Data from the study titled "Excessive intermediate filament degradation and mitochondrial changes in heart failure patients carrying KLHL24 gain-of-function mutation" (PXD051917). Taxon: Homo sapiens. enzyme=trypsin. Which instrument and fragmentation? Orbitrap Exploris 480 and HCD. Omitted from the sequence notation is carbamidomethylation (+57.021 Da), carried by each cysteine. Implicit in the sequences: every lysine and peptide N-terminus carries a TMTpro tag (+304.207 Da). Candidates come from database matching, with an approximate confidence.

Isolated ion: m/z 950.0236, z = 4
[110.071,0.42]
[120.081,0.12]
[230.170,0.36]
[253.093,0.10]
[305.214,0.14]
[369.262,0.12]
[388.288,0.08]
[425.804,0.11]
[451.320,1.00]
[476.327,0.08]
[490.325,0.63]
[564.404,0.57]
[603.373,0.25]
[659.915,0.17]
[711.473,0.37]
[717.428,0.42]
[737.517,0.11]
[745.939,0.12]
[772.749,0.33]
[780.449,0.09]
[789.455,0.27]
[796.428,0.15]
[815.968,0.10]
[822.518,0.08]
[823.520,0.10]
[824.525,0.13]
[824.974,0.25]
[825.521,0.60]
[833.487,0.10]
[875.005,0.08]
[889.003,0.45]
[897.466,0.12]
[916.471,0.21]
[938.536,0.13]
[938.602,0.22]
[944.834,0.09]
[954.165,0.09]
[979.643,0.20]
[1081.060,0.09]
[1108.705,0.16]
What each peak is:
451.32,y1
564.40,y2
711.47,y3
825.52,y4
938.60,y5
1108.71,y7
737.52,b1
369.26,b1^2+
425.80,b2^2+
979.64,b3
490.33,b3^2+
603.37,b5^2+
659.92,b6^2+
717.43,b7^2+
745.94,b8^2+
789.46,b9^2+
824.97,b10^2+
889.00,b11^2+
938.54,b12^2+
772.75,b16^3+
796.43,b17^3+
780.45,b9-H2O^2+
815.97,b10-H2O^2+
253.09,HD internal
110.07,H immonium
120.08,F immonium
305.21,intact tag
Top candidate: KIEPELDGSAQVTSHDASTNGLINFIK (99%)
PTMs: only the fixed ones; Theoretical neutral mass: 3796.0829 Da; Precursor error: -4.6 ppm; Explained intensity: 83%; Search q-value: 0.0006; From protein: Glucose-6-phosphate isomerase (GPI, P06744); Position in protein: 524-550; Protein's organism: Homo sapiens